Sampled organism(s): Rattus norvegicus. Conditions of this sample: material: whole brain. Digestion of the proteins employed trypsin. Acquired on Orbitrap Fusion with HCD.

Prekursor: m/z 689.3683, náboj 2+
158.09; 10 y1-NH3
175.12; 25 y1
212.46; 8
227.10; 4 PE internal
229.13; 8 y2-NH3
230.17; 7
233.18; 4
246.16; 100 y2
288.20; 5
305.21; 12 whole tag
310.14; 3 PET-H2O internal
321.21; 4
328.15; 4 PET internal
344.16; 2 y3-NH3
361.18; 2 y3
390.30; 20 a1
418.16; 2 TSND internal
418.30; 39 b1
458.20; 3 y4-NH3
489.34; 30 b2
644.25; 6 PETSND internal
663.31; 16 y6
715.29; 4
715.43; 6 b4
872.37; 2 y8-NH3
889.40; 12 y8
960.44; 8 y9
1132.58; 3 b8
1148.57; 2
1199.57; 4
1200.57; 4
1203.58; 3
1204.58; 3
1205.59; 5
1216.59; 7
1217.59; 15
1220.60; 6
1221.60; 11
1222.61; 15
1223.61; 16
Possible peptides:
* [TMTpro]-LAPETSNDAR - very high
PTMs: a TMTpro tag on the N-terminus | Elemental formula: C51[13C]7H97N15[15N]2O21 | Calculated mass: 1376.7220 Da | Mass error: -0.0 ppm | Explained intensity: 72% | Neutral mass: 1376.722 Da | Order not shown by the fragments: P3-E4, T5-N7